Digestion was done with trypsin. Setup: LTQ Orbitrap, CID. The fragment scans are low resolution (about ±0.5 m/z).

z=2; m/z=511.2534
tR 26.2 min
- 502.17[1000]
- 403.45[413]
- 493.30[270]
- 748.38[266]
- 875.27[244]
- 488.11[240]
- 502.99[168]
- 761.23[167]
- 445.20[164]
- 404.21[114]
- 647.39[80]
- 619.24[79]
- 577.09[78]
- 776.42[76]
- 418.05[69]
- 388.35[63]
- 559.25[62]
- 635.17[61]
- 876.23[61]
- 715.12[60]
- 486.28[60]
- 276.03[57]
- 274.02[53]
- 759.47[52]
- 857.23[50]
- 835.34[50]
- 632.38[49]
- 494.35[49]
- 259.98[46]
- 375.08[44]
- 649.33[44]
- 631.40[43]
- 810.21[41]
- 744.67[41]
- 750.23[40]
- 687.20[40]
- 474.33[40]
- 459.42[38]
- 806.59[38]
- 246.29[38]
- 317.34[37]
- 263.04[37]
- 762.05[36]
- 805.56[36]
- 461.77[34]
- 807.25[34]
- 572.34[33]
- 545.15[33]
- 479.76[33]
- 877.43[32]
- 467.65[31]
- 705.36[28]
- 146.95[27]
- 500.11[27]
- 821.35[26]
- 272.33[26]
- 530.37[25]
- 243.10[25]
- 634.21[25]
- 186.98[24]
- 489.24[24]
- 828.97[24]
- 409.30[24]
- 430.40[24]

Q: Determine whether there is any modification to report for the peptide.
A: No, nothing to report.

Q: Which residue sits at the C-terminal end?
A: That is lysine (K).

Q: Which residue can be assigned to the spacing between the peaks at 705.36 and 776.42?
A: Subtraction gives 71.06, which matches the residue mass of alanine (A) (71.04).

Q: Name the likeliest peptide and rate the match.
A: {"GSETMAGAAVK": "99%"}

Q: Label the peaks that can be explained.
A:
| m/z | ion |
|---|---|
| 146.95 | y(1) |
| 274.02 | b(3) |
| 375.08 | b(4) |
| 388.35 | y(4) |
| 445.20 | y(5) |
| 488.11 | b(5)-H2O |
| 489.24 | b(5)-H2O M+1 |
| 502.17 | parent-H2O 2+ |
| 559.25 | b(6)-H2O |
| 577.09 | b(6) |
| 634.21 | b(7) |
| 647.39 | y(7) |
| 687.20 | b(8)-H2O |
| 705.36 | b(8) |
| 748.38 | y(8) |
| 776.42 | b(9) |
| 875.27 | b(10) |
| 876.23 | b(10) M+1 |

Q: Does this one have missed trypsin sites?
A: Count: 0.

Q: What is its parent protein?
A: NAD(P)H-hydrate epimerase (Naxe, Q8K4Z3), residues 42 to 52.

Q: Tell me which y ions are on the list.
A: y1, y4, y5, y7 and y8.